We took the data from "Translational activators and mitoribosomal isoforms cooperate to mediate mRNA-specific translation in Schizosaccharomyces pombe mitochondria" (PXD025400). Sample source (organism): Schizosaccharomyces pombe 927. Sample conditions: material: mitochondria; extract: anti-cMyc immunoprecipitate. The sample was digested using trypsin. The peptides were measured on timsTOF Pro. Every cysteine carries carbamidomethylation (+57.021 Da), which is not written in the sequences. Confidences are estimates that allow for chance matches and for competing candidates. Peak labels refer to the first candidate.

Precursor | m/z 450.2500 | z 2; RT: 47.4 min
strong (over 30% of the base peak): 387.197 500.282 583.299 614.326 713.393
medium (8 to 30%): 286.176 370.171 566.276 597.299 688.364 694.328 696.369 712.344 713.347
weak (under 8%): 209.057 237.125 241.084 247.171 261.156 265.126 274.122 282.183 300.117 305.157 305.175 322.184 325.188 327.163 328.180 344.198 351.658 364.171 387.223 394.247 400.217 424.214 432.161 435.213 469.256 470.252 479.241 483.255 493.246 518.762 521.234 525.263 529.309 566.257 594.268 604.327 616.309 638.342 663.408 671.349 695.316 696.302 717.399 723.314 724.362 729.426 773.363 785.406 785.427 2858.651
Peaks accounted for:
| m/z | ion |
|---|---|
| 387.197 | y3 |
| 500.282 | y4 |
| 614.326 | y5 |
| 713.393 | y6 |
| 286.176 | b3 |
| 400.217 | b4 |
| 370.171 | y3-17 |
| 483.255 | y4-17 |
| 597.299 | y5-17 |
| 696.369 | y6-17 |
| 325.188 | internal-NIP |
Plausible peptides:
  SVVNIPDR	0.99
Mods: none
Precursor mass error: -2.0 ppm
Matched intensity: 57%
Bonds covered: 4 of 7
Source protein: Probable nucleoporin C890.06 (SPAC890.06, Q9URX8)
Location: 66-73
Taxon: Schizosaccharomyces pombe
Observed mass: 898.485 Da
Stretches of unproven order: S1-V2, P6-R8